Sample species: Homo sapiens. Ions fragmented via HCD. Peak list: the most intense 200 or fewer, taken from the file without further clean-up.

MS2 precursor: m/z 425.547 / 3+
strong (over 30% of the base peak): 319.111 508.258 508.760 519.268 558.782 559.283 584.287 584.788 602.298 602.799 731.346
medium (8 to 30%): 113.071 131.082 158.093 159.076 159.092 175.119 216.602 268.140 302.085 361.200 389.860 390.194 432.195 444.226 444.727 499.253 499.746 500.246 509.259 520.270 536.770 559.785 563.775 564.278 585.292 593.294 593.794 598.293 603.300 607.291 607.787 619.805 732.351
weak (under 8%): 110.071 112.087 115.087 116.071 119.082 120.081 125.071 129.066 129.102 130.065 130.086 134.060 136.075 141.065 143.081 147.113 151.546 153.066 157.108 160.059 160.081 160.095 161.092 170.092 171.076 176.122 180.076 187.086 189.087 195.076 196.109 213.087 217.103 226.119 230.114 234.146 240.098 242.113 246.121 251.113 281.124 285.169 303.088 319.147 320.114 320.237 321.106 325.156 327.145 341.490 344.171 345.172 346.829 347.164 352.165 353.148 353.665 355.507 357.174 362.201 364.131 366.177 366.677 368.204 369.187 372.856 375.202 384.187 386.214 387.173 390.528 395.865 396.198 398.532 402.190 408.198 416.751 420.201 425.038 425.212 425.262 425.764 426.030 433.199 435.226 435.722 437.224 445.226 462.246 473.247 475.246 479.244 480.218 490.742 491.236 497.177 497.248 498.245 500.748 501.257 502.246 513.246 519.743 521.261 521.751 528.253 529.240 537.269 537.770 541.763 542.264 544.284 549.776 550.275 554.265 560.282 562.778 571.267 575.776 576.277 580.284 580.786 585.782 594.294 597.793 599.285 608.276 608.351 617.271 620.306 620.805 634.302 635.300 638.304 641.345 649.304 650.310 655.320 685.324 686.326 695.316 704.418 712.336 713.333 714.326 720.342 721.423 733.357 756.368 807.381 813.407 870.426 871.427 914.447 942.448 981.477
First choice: ASTQRPDGTWR
Posterior probability: 99%
Formula: C53H83N19O18
Calculated monoisotopic mass: 1273.6163 Da
Explained intensity: 60%
Bonds covered: 10 of 10
Protein: Partner of Y14 and mago (PYM1, Q9BRP8)
Protein's organism: Homo sapiens
Measured neutral mass: 1273.619 Da
Order not shown by the fragments: none
Assigned peaks:
y1	175.12
y2	361.20
y3	462.25
y4	519.27
y5	634.30
y6	731.35
y6++	366.18
y7++	444.23
y8++	508.26
y9++	558.78
y9+++	372.86
y10++	602.30
b2	159.08
b5	544.28
b7	756.37
y1-H2O	157.11
y1-NH3	158.09
y2-NH3	344.17
y4-H2O	501.26
y4-NH3	502.25
y5-NH3	617.27
y6-H2O	713.33
y6-NH3	714.33
y6-H2O++	357.17
y7-NH3	870.43
y7-H2O++	435.23
y8-H2O++	499.25
y8-NH3++	499.75
y9-H2O++	549.78
y10-H2O++	593.29
b2-H2O	141.07
b3-H2O	242.11
a2	131.08
internal ST-CO	161.09
internal ST-H2O	171.08
internal ST	189.09
internal PD	213.09
internal TQ	230.11
internal QR	285.17
internal TQR-H2O	368.20
internal RPD	369.19
internal TQR	386.21
internal STQR	473.25
internal QRPD	497.25
R-NH3 immonium	112.09
W immonium	159.09
b2 isotope	160.08
W immonium isotope	160.10
y1 isotope	176.12
y2-NH3 isotope	345.17
y2 isotope	362.20
y6++ isotope	366.68
y7++ isotope	444.73
y7++ 2nd isotope	445.23
y8-NH3++ isotope	500.25
y8-NH3++ 2nd isotope	500.75
y8++ isotope	508.76
y8++ 2nd isotope	509.26
y4 isotope	520.27
y9-H2O++ isotope	550.28
y9++ isotope	559.28
y9++ 2nd isotope	559.79
y9++ 3rd isotope	560.28
y10-H2O++ isotope	593.79
y10-H2O++ 2nd isotope	594.29
y10++ isotope	602.80
y10++ 2nd isotope	603.30
y5 isotope	635.30
y6 isotope	732.35
y6 2nd isotope	733.36
y7-NH3 isotope	871.43